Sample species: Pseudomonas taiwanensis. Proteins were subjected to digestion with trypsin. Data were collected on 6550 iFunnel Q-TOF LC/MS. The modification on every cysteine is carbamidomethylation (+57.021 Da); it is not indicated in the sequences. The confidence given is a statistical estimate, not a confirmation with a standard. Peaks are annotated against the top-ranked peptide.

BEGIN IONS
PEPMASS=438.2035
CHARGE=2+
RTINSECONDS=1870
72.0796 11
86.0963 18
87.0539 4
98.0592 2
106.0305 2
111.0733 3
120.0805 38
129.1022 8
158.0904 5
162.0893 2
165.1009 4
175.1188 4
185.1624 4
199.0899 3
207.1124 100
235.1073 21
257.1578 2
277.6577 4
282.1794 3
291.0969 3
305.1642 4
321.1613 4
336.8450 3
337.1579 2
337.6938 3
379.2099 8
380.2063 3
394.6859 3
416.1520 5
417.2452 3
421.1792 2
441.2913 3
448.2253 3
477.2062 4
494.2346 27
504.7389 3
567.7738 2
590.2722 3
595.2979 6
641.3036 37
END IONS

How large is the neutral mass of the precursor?
It is 874.392 Da, since (m/z − 1.00728) × 2 gives that value.

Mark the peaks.
120.0805: Imm-F | 158.0904: y1-NH3 | 175.1188: y1 | 207.1124: a2 | 235.1073: b2 | 305.1642: y2-NH3 | 379.2099: y3 | 394.6859: y6 2+ | 477.2062: y4-NH3 | 494.2346: y4 | 641.3036: y5

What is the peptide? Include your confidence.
{"SFFN[Deamidated]GFR": "99%"}

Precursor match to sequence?
Expected m/z 438.2060; deviation -5.6 ppm.

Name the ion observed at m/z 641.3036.
m/z 641.3036 represents y5, namely the last 5 residues (FNGFR), charge 1+.

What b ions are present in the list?
b2.